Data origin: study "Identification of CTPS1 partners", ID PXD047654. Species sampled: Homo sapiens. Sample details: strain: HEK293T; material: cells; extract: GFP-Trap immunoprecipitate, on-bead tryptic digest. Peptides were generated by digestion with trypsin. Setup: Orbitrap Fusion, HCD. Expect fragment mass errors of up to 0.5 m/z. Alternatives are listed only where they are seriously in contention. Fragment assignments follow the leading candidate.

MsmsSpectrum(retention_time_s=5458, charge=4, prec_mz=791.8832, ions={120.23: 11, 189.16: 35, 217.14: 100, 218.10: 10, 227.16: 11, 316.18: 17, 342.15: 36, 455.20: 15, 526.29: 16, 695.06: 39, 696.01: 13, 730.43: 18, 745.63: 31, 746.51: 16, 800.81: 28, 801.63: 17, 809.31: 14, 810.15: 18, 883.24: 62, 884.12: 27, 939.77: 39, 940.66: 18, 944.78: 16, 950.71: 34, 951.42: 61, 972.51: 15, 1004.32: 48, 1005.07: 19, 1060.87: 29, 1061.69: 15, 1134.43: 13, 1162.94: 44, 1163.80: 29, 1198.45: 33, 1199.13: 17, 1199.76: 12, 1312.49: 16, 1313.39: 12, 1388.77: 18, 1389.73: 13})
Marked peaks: {"y12": 1388.77, "y12²⁺": 695.06, "y13²⁺ +T": 745.63, "y14²⁺ +Q": 809.31, "y15²⁺ +F": 883.24, "y16²⁺ +L": 939.77, "y17²⁺ +E": 1004.32, "y18²⁺ +I": 1060.87, "y19²⁺ +F": 1134.43, "y20²⁺ +G": 1162.94, "y21²⁺ +A": 1198.45, "y23²⁺ +DL": 1312.49, "y25³⁺ +PE": 950.71, "b2 +SE": 217.14, "b3 +V": 316.18, "a2": 189.16, "imm(F)": 120.23, "y12 M+1": 1389.73}
Sequences that fit: {"SEVPEDLAGFIELFQTPSHTKESMTNEK": "secure, 99%"}
Formula: C138H214N34O49S | Calculated monoisotopic mass: 3163.5020 Da | Explained intensity: 58% | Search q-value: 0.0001 | Protein's organism: Homo sapiens | Residues the ladder does not order: S1-E2, P4-E5, D6-L7, P17-K28